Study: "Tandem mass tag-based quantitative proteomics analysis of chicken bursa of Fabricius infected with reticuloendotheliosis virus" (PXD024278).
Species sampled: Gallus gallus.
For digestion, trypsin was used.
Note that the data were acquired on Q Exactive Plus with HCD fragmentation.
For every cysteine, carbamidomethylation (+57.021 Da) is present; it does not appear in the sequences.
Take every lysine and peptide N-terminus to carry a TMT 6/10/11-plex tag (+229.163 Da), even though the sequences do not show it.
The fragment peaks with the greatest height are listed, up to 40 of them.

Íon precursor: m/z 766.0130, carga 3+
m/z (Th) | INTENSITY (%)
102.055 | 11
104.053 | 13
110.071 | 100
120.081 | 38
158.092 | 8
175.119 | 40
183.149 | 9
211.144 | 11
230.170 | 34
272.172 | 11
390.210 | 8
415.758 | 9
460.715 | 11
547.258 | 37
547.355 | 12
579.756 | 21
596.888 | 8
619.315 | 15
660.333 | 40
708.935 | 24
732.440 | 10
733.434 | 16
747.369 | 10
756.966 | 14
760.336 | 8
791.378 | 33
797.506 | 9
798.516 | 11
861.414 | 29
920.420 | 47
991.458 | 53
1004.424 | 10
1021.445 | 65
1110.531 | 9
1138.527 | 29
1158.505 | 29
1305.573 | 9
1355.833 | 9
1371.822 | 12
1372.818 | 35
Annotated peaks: 102.055 = Imm-E; 104.053 = Imm-M; 110.071 = Imm-H; 120.081 = Imm-F; 158.092 = y1-NH3+; 175.119 = y1+; 230.170 = whole tag; 390.210 = y3+; 547.258 = b3+; 579.756 = y9++; 619.315 = y5+; 660.333 = b4+; 747.369 = y6+; 760.336 = precursor-NH3+++; 791.378 = b5+; 861.414 = y7+; 920.420 = b6+; 991.458 = b7+; 1021.445 = y8+; 1110.531 = a8+; 1138.527 = b8+; 1158.505 = y9+; 1305.573 = y10+
Peptide matches:
1) DSDLMEAFHCNQTQTNR (near certain, 99%)
Mass error: -1.7 ppm | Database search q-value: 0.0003 | Precursor neutral mass: 2295.017 Da